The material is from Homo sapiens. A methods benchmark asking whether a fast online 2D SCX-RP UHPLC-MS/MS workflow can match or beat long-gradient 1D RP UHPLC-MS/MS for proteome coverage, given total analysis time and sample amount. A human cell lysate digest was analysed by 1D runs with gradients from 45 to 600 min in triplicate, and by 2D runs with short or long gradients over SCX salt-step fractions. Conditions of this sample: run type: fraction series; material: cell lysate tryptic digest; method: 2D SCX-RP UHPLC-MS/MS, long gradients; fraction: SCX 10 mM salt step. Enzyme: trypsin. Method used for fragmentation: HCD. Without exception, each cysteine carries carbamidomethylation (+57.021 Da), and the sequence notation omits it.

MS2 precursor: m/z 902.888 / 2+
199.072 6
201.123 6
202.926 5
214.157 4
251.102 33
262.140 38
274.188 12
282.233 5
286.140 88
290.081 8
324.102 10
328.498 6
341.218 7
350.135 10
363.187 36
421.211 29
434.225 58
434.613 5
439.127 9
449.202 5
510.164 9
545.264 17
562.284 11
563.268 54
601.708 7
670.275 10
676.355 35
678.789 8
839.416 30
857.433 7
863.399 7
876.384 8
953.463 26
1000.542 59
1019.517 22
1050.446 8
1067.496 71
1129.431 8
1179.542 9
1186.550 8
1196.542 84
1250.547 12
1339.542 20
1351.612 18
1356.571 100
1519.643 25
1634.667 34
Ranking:
1) VADYCENNYIQ[Deamidated]ATDK | high, 99%
Modified residues: deamidation on Q11; Formula: C76H113N19O30S; Theoretical neutral mass: 1803.7621 Da; Intensity explained: 76%; Protein match: Abl interactor 1 (ABI1, Q8IZP0); Position in protein: 29-43; Species: Homo sapiens; Precursor neutral mass: 1803.761 Da
Fragment annotation:
y(2)	262.140
y(3)	363.187
y(4)	434.225
y(5)	563.268
y(6)	676.355
y(7)	839.416
y(8)	953.463
y(9)	1067.496
y(10)	1196.542
y(11)	1356.571
y(11)²⁺	678.789
y(12)	1519.643
y(13)	1634.667
b(3)	286.140
b(4)	449.202
b(9)	1129.431
y(5)-H2O	545.264
y(11)-NH3	1339.542
y(11)-NH3²⁺	670.275
a(4)	421.211
int(CE)	290.081
int(YC)	324.102
int(ADY)	350.135
int(DYC)	439.127
int(ADYC)	510.164